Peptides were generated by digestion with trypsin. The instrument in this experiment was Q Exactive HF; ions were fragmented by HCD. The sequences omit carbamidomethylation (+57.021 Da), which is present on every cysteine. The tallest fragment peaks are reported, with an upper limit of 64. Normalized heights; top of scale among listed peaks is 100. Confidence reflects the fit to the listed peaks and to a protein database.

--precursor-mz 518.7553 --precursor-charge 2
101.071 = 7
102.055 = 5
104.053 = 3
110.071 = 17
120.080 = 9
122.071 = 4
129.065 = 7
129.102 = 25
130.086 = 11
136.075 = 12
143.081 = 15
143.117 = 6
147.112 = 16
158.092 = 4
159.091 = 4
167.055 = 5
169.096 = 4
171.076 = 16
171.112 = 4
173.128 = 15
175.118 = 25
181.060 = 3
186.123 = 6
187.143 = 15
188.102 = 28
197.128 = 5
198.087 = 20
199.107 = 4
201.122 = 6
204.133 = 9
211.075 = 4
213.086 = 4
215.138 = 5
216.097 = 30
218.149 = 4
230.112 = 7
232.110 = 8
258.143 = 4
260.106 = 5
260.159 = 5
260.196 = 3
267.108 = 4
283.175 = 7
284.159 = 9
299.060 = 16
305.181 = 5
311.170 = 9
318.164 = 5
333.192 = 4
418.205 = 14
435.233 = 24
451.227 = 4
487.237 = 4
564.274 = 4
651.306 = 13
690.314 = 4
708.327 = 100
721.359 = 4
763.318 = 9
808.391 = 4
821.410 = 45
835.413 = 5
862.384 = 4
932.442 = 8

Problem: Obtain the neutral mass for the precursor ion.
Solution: The expression (m/z − 1.00728) × 2 evaluates to 1035.496 Da.

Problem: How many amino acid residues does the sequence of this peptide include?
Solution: Its length is 9 residues.

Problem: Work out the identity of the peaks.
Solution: y_1 +R 175.118 | y_3 +PY 435.233 | y_4 +E 564.274 | y_5 +S 651.306 | y_6 +G 708.327 | y_7 +I 821.410 | b_2 +NT 216.097 | b_8 862.384 | y_1-17 158.092 | y_3-17 418.205 | y_6-18 690.314 | b_2-18 198.087 | b_3-18 311.170 | a_2 188.102 | internal IG-28 143.117 | internal IG 171.112 | internal TI-28 187.143 | internal TI-18 197.128 | internal TI 215.138 | internal IGS 258.143 | Imm-E 102.055 | Imm-Y 136.075

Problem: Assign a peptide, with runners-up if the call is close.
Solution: NTIGSEPYR
Confidence: confident, 99%

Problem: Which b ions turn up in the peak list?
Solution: b2 and b8.